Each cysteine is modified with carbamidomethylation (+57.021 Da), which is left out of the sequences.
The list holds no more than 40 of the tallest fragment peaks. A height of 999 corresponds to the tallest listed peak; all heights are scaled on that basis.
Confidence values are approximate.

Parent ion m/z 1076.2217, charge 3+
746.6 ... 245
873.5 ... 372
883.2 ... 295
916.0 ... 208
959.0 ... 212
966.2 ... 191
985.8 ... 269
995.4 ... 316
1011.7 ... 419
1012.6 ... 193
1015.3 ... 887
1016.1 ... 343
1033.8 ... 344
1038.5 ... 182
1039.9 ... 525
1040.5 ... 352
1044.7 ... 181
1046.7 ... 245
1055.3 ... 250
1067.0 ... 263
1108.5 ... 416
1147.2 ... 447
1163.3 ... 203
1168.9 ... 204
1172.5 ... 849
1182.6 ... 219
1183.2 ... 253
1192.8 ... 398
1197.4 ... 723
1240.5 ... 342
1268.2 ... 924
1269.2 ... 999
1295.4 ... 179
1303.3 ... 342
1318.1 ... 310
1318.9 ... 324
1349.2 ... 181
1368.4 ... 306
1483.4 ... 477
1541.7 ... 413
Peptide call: M[+15.9949]IQKPKGTADIFLQEAEIWQYVEETSR (90%)
Formula: C144H224N36O46S
Theoretical neutral mass: 3225.6016 Da
Share of listed intensity explained: 32%
Backbone bonds with an ion: 6 of 26
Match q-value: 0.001
Protein: Histidine--tRNA ligase (hisS, A0A2T5IKC9)
Species: Trichococcus patagoniensis
Order not fixed by the main ion series: M1-E17, Y21-V22, E24-R27
Fragment matches: 883.2 [y7]; 959.0 [b17++]; 1015.3 [b18++]; 1108.5 [b19++]; 1172.5 [b20++]; 1182.6 [b11-NH3]; 1197.4 [y9]; 1303.3 [b22++]; 1368.4 [b23++]; 1483.4 [b25++ or y25++]

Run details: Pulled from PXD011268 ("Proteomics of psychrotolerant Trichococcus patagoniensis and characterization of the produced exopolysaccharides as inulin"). The sample derives from Trichococcus patagoniensis. Digested with trypsin. Precursors were fragmented using CID; instrument: LTQ Orbitrap. Fragment tolerance: 0.5 m/z.